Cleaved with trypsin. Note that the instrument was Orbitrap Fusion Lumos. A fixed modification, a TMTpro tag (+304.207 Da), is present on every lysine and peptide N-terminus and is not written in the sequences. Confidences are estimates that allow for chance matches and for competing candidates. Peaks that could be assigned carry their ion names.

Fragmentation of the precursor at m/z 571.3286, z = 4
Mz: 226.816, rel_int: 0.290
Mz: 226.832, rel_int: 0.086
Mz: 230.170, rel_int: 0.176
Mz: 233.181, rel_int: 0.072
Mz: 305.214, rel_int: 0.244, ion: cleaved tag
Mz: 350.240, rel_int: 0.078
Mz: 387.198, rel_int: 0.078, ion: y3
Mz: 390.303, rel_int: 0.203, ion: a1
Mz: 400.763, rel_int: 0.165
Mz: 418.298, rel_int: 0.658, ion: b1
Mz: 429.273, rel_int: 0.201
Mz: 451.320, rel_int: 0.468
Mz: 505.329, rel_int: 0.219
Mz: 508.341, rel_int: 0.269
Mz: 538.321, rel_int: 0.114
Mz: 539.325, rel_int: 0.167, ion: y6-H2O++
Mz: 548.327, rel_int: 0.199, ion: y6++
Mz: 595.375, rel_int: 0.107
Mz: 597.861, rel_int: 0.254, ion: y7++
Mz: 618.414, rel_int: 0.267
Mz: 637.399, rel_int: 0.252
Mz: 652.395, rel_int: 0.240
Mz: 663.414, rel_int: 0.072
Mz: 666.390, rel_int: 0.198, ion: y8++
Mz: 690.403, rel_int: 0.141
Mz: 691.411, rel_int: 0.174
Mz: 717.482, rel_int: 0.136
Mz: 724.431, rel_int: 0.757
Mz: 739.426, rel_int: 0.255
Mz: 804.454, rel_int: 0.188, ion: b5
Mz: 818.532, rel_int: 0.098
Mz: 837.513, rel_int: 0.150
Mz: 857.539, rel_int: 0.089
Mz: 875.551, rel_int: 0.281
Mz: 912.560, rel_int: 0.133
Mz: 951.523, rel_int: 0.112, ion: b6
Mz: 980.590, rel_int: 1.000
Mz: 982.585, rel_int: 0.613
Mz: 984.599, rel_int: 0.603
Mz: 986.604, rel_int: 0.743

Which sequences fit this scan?
LTGNNFHVYLKPDR
Match confidence: very high, 99%
Further peaks fit a co-eluting peptide: LVTVTGVSGSGK (3+, m/z 571.69): y1 451.320, y2 508.341, y3 595.375, b3 618.414, y4 652.395, b4 717.482, y5 739.426, b5 818.532, b6 875.551